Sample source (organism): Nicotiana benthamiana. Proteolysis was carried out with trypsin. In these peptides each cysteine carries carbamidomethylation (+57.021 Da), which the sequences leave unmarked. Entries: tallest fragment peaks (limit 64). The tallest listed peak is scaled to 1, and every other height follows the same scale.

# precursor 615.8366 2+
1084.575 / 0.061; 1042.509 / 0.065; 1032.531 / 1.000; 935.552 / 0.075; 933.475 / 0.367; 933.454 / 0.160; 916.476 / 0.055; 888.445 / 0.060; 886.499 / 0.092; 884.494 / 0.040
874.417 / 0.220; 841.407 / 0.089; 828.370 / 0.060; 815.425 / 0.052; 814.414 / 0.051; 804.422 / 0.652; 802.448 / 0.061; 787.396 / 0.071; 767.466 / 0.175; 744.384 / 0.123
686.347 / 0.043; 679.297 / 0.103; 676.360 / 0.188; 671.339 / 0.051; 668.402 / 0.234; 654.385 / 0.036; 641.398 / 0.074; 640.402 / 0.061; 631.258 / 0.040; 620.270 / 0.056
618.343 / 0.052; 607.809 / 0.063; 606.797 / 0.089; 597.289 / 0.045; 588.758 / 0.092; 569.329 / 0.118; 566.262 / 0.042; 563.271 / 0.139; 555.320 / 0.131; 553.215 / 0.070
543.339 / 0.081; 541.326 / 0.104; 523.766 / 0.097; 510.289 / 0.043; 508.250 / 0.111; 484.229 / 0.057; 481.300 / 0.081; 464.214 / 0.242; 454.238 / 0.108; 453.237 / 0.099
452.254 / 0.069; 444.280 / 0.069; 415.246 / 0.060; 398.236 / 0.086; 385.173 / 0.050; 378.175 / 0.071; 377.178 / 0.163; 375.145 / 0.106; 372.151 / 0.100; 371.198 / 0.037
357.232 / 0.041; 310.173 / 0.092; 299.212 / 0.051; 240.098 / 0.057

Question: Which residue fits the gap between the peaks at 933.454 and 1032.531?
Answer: A residue mass of 99.068, that of valine (V), matches the observed gap of 99.077.

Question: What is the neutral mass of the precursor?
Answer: Applying (m/z − 1.00728) × 2 yields 1229.659 Da.

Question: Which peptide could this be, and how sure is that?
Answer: VVVEQIVSSDR, firm

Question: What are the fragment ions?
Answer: y3 = 377.178; y4 = 464.214; y9-NH3++ = 508.250; b5 = 555.320; y5 = 563.271; a6 = 640.402; b6 = 668.402; y6 = 676.360; b7 = 767.466; y7-NH3 = 787.396; y7 = 804.422; y8 = 933.454; y9 = 1032.531